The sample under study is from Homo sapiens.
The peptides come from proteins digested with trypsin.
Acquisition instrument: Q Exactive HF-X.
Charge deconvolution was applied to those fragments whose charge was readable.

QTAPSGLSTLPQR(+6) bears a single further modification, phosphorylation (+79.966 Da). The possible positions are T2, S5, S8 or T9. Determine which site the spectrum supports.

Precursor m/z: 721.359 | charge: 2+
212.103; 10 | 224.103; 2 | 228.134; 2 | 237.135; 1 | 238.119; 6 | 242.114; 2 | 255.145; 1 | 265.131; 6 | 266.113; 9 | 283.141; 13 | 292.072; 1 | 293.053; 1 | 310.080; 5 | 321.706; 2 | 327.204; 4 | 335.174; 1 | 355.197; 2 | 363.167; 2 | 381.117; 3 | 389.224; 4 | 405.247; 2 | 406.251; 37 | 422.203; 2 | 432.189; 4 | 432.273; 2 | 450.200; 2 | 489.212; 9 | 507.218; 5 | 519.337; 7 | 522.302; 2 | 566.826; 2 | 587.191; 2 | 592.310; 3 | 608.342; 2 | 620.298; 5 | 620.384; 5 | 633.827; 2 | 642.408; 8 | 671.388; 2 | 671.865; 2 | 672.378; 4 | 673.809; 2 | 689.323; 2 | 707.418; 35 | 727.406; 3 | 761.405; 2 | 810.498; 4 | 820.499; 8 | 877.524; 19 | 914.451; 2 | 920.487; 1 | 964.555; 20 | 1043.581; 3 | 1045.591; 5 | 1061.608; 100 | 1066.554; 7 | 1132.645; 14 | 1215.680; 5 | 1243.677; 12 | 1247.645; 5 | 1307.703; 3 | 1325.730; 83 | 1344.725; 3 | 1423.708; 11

T2 carries the modification: QT(ph)APSGLSTLPQR(+6). Judged by y9 at 964.555, y10 at 1061.608 and y11 at 1132.645, the fit is to T2 and not to S5. Placement on T2 fits y6 at 707.418, y9 at 964.555 and y10 at 1061.608; placement on S8 does not. Evidence: y6 at 707.418, y9 at 964.555 and y10 at 1061.608. Fits T2. Does not fit T9.

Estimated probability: 99%
Identified fragments: 212.103 [b2-H3PO4], 224.103 [internal PSG-H2O], 242.114 [internal PSG], 283.141 [b3-H3PO4], 292.072 [b2-H2O], 293.053 [b2-NH3], 310.080 [b2], 355.197 [internal PSGL], 381.117 [b3], 389.224 [y3-NH3], 406.251 [y3], 519.337 [y4], 522.302 [y10-H2O²⁺], 566.826 [y11²⁺], 608.342 [y12-H3PO4²⁺], 620.384 [y5], 672.378 [precursor-H3PO4²⁺], 707.418 [y6], 820.499 [y7], 877.524 [y8], 964.555 [y9], 1061.608 [y10], 1132.645 [y11], 1215.680 [y12-H3PO4]